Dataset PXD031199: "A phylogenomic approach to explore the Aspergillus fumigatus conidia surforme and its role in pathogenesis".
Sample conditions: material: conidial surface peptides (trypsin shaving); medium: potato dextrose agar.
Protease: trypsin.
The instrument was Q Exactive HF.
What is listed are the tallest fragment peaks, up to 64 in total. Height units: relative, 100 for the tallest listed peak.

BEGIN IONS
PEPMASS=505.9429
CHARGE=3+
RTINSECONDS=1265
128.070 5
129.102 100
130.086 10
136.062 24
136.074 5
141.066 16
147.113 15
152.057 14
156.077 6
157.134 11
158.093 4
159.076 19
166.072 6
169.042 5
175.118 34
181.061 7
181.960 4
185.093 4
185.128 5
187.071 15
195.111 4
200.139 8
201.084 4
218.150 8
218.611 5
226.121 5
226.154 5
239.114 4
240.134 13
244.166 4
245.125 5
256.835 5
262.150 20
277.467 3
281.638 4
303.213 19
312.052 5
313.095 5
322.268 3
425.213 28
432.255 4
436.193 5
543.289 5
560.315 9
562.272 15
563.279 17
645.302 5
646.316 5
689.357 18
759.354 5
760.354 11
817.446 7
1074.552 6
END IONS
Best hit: IAKEEQKEQEKR
Confidence: 0.99
Modified residues: none; Bonds covered: 8 of 11; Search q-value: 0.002; Measured neutral mass: 1514.807 Da; Residues whose order the peaks leave open: I1-A2, K3-E4, E5-Q6
Ions assigned:
- 157.13: a2
- 158.09: y1-NH3
- 175.12: y1
- 185.13: b2
- 303.21: y2
- 432.26: y3
- 543.29: y4-NH3
- 560.32: y4
- 689.36: y5
- 817.45: y6
- 1074.55: y8